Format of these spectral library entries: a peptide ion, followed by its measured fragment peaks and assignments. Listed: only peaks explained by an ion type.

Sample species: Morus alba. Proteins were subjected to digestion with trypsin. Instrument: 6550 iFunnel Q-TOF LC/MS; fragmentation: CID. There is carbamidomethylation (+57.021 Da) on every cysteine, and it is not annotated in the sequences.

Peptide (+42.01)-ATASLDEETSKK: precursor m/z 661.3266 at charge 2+
```
#1 373.171,100 "b4"
#2 463.284,87 "y4"
#3 1036.506,67 "y9"
#4 836.388,59 "y7"
#5 74.059,58 "imm T"
#6 486.255,57 "b5"
#7 258.140,47 "a3"
#8 604.794,46 "y11++"
#9 86.058,42 "a1"
#10 1018.481,35 "y9-H2O"
#11 518.749,34 "y9++"
#12 362.234,33 "y3"
#13 949.469,33 "y8"
#14 268.123,32 "b3-H2O"
#15 468.245,32 "b5-H2O"
#16 509.751,31 "y9-H2O++"
#17 215.103,29 "b2"
#18 275.202,23 "y2"
#19 286.145,21 "b3"
```
Conf.: 99%